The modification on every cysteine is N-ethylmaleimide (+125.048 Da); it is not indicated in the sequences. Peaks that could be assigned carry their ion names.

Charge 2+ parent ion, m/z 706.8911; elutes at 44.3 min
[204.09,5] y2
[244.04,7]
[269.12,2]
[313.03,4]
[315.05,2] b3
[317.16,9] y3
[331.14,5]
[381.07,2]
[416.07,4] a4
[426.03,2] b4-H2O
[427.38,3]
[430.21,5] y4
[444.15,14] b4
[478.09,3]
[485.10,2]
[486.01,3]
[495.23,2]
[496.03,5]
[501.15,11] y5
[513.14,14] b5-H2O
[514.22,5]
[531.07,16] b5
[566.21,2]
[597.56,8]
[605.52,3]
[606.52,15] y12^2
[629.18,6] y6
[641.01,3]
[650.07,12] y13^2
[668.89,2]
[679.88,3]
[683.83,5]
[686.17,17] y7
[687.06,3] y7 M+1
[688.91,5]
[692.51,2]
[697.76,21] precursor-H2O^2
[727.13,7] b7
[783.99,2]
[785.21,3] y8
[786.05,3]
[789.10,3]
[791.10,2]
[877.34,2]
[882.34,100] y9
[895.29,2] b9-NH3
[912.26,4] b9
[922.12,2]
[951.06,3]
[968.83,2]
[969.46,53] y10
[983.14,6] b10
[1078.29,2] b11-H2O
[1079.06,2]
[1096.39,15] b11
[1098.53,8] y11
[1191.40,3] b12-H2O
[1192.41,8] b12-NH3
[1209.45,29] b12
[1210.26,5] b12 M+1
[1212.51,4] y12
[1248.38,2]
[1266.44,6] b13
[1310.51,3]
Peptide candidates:
- ISNESPVGQALIGK: firm
Modifications: none | Precursor error: +0.4 ppm | Matched intensity: 80% | Cleavages seen: 13 of 13 | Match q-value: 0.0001 | Residues whose order the peaks leave open: none

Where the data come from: Peptides were produced with trypsin as the protease. MS/MS on Orbitrap Fusion Lumos, fragmentation by CID. The fragment scans are low resolution (about ±0.5 m/z).